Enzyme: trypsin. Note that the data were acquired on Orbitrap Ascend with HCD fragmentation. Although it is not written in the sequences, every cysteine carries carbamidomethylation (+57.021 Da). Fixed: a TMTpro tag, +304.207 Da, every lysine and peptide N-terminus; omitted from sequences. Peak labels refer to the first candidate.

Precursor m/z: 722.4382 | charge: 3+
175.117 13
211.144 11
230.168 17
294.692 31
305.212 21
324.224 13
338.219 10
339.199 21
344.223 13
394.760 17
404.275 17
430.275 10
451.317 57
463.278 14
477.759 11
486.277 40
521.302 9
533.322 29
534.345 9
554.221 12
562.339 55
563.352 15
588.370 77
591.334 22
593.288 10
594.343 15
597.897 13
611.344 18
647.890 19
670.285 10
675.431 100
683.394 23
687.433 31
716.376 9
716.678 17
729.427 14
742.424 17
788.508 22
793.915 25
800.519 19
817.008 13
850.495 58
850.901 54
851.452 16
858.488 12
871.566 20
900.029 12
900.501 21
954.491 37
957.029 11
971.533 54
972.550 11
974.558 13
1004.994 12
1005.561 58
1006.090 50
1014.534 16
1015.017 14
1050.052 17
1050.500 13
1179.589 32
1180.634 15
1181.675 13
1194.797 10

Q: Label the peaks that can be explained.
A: y2^2+ (294.69); cleaved tag (305.21); int PLL (324.22); y3^2+ (344.22); b1 (404.28); y1 (451.32); b2 (533.32); y2 (588.37); y8^2+ (597.90); y3 (687.43); y4 (800.52); y13^2+ (817.01); y5 (871.57); b6 (900.50); b7 (971.53); b9 (1181.68); y8 (1194.80)

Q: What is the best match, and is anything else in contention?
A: VEPVGNAPLLALVHK - confident, 99%

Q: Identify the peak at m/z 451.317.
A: The peak at m/z 451.317 is y1: the last residue (K), charge 1+.

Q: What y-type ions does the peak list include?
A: y1, y2, y3, y4, y5, y8 and y13.